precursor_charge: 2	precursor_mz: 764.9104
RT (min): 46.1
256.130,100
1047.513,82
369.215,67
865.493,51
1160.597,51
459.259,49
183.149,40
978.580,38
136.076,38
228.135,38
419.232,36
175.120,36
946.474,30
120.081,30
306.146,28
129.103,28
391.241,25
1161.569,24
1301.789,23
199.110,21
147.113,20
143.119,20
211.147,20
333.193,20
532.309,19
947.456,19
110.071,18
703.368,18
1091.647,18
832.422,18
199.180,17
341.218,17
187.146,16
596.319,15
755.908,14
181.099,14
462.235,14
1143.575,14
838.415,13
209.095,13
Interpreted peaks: 256.130 = b2, 1047.513 = y9, 369.215 = b3, 1160.597 = y10, 228.135 = a2, 175.120 = y1, 333.193 = y3, 832.422 = y7, 341.218 = a3, 755.908 = p-H2O++, 462.235 = y4, 1143.575 = y10-NH3
Top candidate: [+27.9949]-NILLTNEQLESAR
Posterior probability: 0.85
Could also be: none of these (0.15)
Formula: C64H109N19O24 | Theoretical neutral mass: 1527.7893 Da | Bonds covered: 7 of 12 | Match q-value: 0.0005 | Source protein: Sideroflexin-1 (SFXN1, Q9H9B4) | Protein's organism: Homo sapiens | Precursor neutral mass: 1527.806 Da | Order not shown by the fragments: N1-I2, T5-N6, E7-L9, S11-A12

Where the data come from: Taxon: Homo sapiens. Pediatric focal segmental glomerulosclerosis patients were compared by steroid response to find proteins and pathways linked to steroid resistance. Formalin-fixed paraffin-embedded renal biopsies from steroid-sensitive and steroid-resistant patients were profiled by label-free LC-MS/MS proteomics. Conditions of this sample: material: kidney biopsy, formalin-fixed paraffin-embedded; clinical group: focal segmental glomerulosclerosis (children). Proteolysis was carried out with trypsin. These are HCD spectra acquired on Q Exactive HF.